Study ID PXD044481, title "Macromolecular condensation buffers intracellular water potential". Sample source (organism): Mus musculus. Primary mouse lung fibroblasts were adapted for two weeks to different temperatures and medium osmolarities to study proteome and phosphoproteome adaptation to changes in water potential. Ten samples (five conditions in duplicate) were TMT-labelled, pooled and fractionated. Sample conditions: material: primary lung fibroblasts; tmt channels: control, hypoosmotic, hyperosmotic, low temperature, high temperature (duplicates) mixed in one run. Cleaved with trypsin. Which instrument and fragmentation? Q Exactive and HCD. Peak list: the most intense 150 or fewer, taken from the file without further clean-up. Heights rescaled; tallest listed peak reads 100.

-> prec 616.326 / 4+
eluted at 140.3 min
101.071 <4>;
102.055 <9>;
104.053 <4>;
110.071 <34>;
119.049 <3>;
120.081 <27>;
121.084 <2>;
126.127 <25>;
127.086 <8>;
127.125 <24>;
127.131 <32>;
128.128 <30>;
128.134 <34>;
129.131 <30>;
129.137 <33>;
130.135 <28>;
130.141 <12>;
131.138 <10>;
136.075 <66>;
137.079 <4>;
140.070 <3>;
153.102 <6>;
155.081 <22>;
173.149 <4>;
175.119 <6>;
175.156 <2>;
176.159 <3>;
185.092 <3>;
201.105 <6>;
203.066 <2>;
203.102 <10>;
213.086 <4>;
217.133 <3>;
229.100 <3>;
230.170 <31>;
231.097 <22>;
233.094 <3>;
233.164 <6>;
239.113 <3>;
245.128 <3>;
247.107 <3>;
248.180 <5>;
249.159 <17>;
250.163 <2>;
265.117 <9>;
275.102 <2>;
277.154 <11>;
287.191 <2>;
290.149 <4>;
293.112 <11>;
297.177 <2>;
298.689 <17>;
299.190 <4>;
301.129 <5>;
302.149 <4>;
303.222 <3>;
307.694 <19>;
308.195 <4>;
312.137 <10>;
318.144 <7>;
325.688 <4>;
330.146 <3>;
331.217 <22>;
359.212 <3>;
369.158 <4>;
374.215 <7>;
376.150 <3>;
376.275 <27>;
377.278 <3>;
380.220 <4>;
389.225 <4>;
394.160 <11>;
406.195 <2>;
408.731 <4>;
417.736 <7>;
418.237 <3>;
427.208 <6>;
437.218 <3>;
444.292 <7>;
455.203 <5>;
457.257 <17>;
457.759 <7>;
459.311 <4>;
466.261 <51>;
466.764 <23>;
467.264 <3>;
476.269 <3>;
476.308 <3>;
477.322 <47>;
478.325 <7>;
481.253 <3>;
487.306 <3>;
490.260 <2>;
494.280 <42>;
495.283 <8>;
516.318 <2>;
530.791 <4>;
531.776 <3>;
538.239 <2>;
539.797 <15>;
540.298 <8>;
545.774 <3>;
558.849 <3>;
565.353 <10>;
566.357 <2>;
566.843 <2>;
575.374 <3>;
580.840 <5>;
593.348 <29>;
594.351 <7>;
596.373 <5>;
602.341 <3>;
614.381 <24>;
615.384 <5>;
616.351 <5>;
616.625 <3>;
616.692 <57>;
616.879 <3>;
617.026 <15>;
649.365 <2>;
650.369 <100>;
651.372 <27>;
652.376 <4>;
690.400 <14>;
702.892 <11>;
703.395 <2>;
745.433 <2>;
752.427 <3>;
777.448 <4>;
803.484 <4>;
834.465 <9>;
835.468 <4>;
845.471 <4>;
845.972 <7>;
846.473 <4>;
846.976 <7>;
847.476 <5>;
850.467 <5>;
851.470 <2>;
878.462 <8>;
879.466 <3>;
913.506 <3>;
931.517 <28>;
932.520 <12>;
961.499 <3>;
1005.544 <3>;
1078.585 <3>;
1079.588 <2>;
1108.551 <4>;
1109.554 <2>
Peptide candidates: {"[TMT6plex]-TYVGPMTEYLFPGYHTK[TMT6plex]": "confident, 99%"}
Modifications: a TMT 6/10/11-plex tag on the N-terminus and a TMT 6/10/11-plex tag on K17
Calculated mass: 2461.2757 Da
Intensity explained: 82%
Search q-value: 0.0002
Protein: Multifunctional procollagen lysine hydroxylase and glycosyltransferase LH3 (Plod3, Q9R0E1)
Residues: 632-648
Taxon: Mus musculus
Order taken from the database: P5-M6, T7-E8, Y9-L10
Fragment matches: 102.055 immonium E, 104.053 immonium M, 110.071 immonium H, 120.081 immonium F, 121.084 immonium F+i, 126.127 tag reporter, 127.086 int GP-CO, 127.125 tag reporter, 127.131 tag reporter, 128.128 tag reporter, 128.134 tag reporter, 129.131 tag reporter, 129.137 tag reporter, 130.135 tag reporter, 130.141 tag reporter, 131.138 tag reporter, 136.075 immonium Y, 137.079 immonium Y+i, 155.081 int GP, 201.105 int PM-CO, 203.102 int TE-CO, 213.086 int TE-H2O, 217.133 int FP-CO, 229.100 int PM, 230.170 intact tag, 231.097 int TE, 233.094 int MT, 239.113 int HT, 245.128 int FP, 249.159 int YL-CO, 250.163 int YL-CO+i, 265.117 int EY-CO, 275.102 int EY-H2O, 277.154 int YL, 293.112 int EY, 298.689 y3-H2O^2, 299.190 y3-H2O^2+i, 301.129 int YH, 302.149 int FPG, 303.222 a1, 307.694 y3^2, 308.195 y3^2+i, 312.137 int PMT-H2O, 318.144 int PGY, 330.146 int PMT, 331.217 b1, 376.150 int TEY-H2O, 376.275 y1, 377.278 y1+i, 380.220 y4-H2O^2, 389.225 y4^2, 394.160 int TEY, 406.195 int EYL, 408.731 y5-H2O^2, 417.736 y5^2, 418.237 y5^2+i, 455.203 int PGYH, 457.257 y6-H2O^2, 457.759 y6-H2O^2+i, 459.311 y2-H2O, 466.261 y6^2, 466.764 y6^2+i, 467.264 y6^2+2i, 476.269 b2-H2O, 477.322 y2, 478.325 y2+i, 494.280 b2, 495.283 b2+i, 530.791 y7-H2O^2, 539.797 y7^2, 540.298 y7^2+i, 565.353 a3, 566.357 a3+i, 593.348 b3, 594.351 b3+i, 596.373 y3-H2O, 614.381 y3, 615.384 y3+i, 650.369 b4, 651.372 b4+i, 652.376 b4+2i, 777.448 y4, 834.465 y5, 835.468 y5+i, 850.467 a6, 851.470 a6+i, 878.462 b6, 879.466 b6+i, 913.506 y6-H2O, 931.517 y6, 932.520 y6+i, 961.499 b7-H2O, 1078.585 y7, 1079.588 y7+i, 1108.551 b8, 1109.554 b8+i